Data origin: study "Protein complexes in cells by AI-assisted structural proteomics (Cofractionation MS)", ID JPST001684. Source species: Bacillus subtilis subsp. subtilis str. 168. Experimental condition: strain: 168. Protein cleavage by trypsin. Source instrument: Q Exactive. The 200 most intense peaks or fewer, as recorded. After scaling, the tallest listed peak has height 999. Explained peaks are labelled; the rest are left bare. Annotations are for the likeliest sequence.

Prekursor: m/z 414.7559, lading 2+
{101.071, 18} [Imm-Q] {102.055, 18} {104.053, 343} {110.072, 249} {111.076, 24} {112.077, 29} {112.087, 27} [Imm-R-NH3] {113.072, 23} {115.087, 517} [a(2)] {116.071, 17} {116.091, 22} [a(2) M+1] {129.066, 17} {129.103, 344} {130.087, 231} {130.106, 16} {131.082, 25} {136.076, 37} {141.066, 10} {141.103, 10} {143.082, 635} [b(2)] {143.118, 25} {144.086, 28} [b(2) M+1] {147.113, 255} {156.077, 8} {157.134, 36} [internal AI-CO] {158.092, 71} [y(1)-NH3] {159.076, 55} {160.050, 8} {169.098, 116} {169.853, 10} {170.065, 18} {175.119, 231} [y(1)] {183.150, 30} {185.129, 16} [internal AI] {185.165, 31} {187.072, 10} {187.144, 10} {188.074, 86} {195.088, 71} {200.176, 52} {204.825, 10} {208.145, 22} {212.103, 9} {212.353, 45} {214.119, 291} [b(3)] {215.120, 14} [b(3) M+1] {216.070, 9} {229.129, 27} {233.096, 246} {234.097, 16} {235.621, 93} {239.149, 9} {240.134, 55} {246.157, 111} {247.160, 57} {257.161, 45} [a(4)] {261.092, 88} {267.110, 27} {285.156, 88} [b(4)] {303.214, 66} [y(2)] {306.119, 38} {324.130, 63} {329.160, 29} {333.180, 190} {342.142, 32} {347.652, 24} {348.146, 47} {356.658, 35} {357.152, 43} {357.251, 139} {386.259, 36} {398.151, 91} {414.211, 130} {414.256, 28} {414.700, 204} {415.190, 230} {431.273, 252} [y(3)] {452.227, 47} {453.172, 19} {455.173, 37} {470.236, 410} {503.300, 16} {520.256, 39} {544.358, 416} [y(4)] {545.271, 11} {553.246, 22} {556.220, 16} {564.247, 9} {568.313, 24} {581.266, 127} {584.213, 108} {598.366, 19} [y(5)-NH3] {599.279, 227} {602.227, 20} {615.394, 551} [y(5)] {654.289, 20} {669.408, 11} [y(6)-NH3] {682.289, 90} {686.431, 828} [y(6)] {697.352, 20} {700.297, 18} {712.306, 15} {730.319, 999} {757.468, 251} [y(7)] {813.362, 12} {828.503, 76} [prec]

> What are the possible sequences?
AAAAIQKR
Estimated probability: 0.99
Next best: n/a